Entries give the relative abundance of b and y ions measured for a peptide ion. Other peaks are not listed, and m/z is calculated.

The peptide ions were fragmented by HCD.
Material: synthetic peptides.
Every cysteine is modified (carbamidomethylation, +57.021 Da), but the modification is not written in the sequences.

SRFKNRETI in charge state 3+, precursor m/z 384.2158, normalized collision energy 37
132.102(391) (y1)
233.150(116) (y2)
244.140(999) (b2)
317.177(37) (b5²⁺)
391.209(204) (b3)
395.228(299) (b6²⁺)
459.749(240) (b7²⁺)
510.273(62) (b8²⁺)
518.293(125) (y4)
519.304(238) (b4)
632.336(325) (y5)
633.347(222) (b5)

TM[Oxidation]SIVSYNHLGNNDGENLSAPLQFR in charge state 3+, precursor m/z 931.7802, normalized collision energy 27
175.119(77) (y1)
249.090(574) (b2)
322.187(89) (y2)
330.695(65) (y5²⁺)
336.122(275) (b3)
366.214(10) (y6²⁺)
449.206(220) (b4)
450.246(46) (y3)
466.272(17) (y8²⁺)
525.240(13) (b9²⁺)
548.275(120) (b5)
563.330(13) (y4)
635.307(27) (b6)
660.383(750) (y5)
724.335(11) (b13²⁺)
731.420(400) (y6)
781.849(35) (b14²⁺)
798.370(12) (b7)
810.360(19) (b15²⁺)
818.452(999) (y7)
872.934(25) (y16²⁺)
874.881(57) (b16²⁺)
941.464(104) (y17²⁺)
988.444(115) (b18²⁺)
998.485(123) (y18²⁺)
1031.960(29) (b19²⁺)
1045.579(248) (y9)
1049.472(26) (b9)
1080.017(96) (y19²⁺)
1116.005(59) (b21²⁺)
1123.533(481) (y20²⁺)
1162.556(41) (b10)
1173.067(469) (y21²⁺)
1219.578(25) (b11)
1229.609(89) (y22²⁺)
1231.643(147) (y11)
1273.125(487) (y23²⁺)
1333.620(37) (b12)
1346.643(51) (y24²⁺)
1346.670(51) (y12)
1447.663(15) (b13)
1460.713(20) (y13)
1562.690(16) (b14)
1574.756(25) (y14)
1631.777(90) (y15)
1744.861(28) (y16)
1748.754(14) (b16)

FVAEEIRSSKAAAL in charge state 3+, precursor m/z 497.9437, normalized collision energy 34
132.102(158) (y1)
203.139(292) (y2)
247.144(336) (b2)
274.176(41) (y3)
318.181(21) (b3)
345.213(21) (y4)
402.240(14) (y8²⁺)
458.782(132) (y9²⁺)
523.304(103) (y10²⁺)
560.340(7) (y6)
587.825(125) (y11²⁺)
609.828(6) (b11²⁺)
623.344(999) (y12²⁺)
647.372(16) (y7)
672.878(180) (y13²⁺)
803.473(27) (y8)
916.557(24) (y9)
1045.600(35) (y10)
1174.643(15) (y11)
1245.680(6) (y12)

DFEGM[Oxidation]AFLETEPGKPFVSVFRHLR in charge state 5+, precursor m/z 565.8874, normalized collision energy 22
263.103(119) (b2)
392.145(30) (b3)
419.912(16) (y10³⁺)
449.167(28) (b4)
457.770(9) (y7²⁺)
507.304(8) (y8²⁺)
513.968(451) (y13³⁺)
556.983(65) (y14³⁺)
590.665(380) (y15³⁺)
596.202(68) (b5)
629.364(75) (y10²⁺)
633.679(745) (y16³⁺)
667.239(244) (b6)
671.374(999) (y17³⁺)
720.397(137) (y18³⁺)
721.923(7) (y12²⁺)
744.076(112) (y19³⁺)
770.449(107) (y13²⁺)
814.308(135) (b7)
834.970(12) (y14²⁺)
885.494(14) (y15²⁺)
927.392(33) (b8)
1056.434(16) (b9)

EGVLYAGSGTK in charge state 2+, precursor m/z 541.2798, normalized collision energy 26
147.113(15) (y1)
187.071(201) (b2)
248.160(12) (y2)
286.140(283) (b3)
305.182(25) (y3)
342.172(18) (y7²⁺)
392.214(31) (y4)
398.714(73) (y8²⁺)
399.224(57) (b4)
448.248(15) (y9²⁺)
449.235(248) (y5)
520.273(732) (y6)
562.287(15) (b5)
633.324(7) (b6)
683.336(999) (y7)
796.420(546) (y8)
895.488(47) (y9)
952.510(29) (y10)

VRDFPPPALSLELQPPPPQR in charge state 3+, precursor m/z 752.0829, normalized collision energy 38
175.119(541) (y1)
297.672(210) (y5²⁺)
308.166(128) (b5²⁺)
346.198(92) (y6²⁺)
356.692(136) (b6²⁺)
405.219(104) (b7²⁺)
440.737(109) (b8²⁺)
497.279(201) (b9²⁺)
497.283(201) (y4)
518.272(189) (b4)
594.336(269) (y5)
615.325(137) (b5)
691.389(999) (y6)
718.401(251) (b13²⁺)
819.447(108) (y7)
880.468(221) (b8)
932.531(85) (y8)
993.552(129) (b9)
1061.574(82) (y9)
1322.710(105) (b12)

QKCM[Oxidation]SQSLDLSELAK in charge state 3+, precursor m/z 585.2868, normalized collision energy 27
147.113(69) (y1)
218.150(56) (y2)
326.133(70) (b5²⁺)
330.700(29) (y6²⁺)
331.234(53) (y3)
390.162(24) (b6²⁺)
417.191(9) (b3)
433.678(41) (b7²⁺)
444.755(43) (y8²⁺)
460.277(53) (y4)
490.220(9) (b8²⁺)
547.309(999) (y5)
547.734(52) (b9²⁺)
651.259(56) (b5)
660.393(313) (y6)
712.313(10) (b12²⁺)
749.350(47) (y13²⁺)
775.420(975) (y7)
779.317(29) (b6)
804.374(12) (b14²⁺)
813.397(36) (y14²⁺)
866.349(45) (b7)
888.504(260) (y8)
975.536(367) (y9)
1103.594(9) (y10)
1190.626(9) (y11)

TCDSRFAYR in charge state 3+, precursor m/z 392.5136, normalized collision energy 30
175.119(310) (y1)
262.086(13) (b2)
338.182(108) (y2)
400.214(999) (y6²⁺)
409.219(116) (y3)
457.728(554) (y7²⁺)
537.743(774) (y8²⁺)
556.288(171) (y4)

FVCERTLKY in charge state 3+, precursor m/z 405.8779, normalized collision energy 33
182.081(781) (y1)
247.144(89) (b2)
310.176(333) (y2)
340.708(395) (y5²⁺)
405.229(58) (y6²⁺)
485.245(387) (y7²⁺)
534.779(99) (y8²⁺)
680.409(999) (y5)
809.452(200) (y6)
969.482(242) (y7)

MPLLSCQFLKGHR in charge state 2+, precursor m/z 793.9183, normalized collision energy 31
175.119(210) (y1)
229.101(135) (b2)
312.178(65) (y2)
342.185(705) (b3)
369.199(336) (y3)
455.269(157) (b4)
497.294(231) (y4)
523.272(38) (y8²⁺)
542.301(53) (b5)
566.788(133) (y9²⁺)
610.378(143) (y5)
623.330(299) (y10²⁺)
679.872(161) (y11²⁺)
702.331(12) (b6)
728.398(836) (y12²⁺)
757.447(155) (y6)
830.390(38) (b7)
885.505(157) (y7)
977.458(44) (b8)
1045.536(314) (y8)
1090.542(36) (b9)
1132.568(999) (y9)
1218.637(25) (b10)
1245.652(370) (y10)
1275.659(18) (b11)
1358.736(245) (y11)
1412.718(42) (b12)
1455.789(71) (y12)